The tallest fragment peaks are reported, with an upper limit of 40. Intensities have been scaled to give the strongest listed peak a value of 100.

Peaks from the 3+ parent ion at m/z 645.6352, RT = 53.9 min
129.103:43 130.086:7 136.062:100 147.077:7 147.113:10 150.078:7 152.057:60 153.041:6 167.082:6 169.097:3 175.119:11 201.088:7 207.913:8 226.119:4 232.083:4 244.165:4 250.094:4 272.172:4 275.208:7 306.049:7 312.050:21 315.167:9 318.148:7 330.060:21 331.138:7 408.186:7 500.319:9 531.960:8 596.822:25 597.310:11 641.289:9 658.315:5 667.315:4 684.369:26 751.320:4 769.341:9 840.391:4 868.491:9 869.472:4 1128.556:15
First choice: (-17.03)-QGKSEQQAEALDS(+79.97)PQKK (high)
Modified residues: cyclisation to pyroglutamate on the N-terminus and phosphorylation on S13; Theoretical neutral mass: 1933.8783 Da; Precursor error: +2.8 ppm; Intensity explained: 26%; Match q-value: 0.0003; From protein: Leucine-rich repeat flightless-interacting protein 1 (Lrrfip1, Q3UZ39); Residues: 535-551; Protein's organism: Mus musculus; Observed mass: 1933.884 Da; Residues the ladder does not order: Q1-Q6, E9-D12, P14-Q15
Interpreted peaks:
129.10 y1-H2O
130.09 y1-NH3
147.11 y1
275.21 y2
500.32 y4
641.29 b6
667.32 y5
684.37 y6-H3PO4
769.34 b7
840.39 b8
868.49 y8-H3PO4

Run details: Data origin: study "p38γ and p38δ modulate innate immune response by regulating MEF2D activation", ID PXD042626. Source organism: Mus musculus. Proteins were subjected to digestion with trypsin. The mass spectrometer used for acquisition was Q Exactive HF.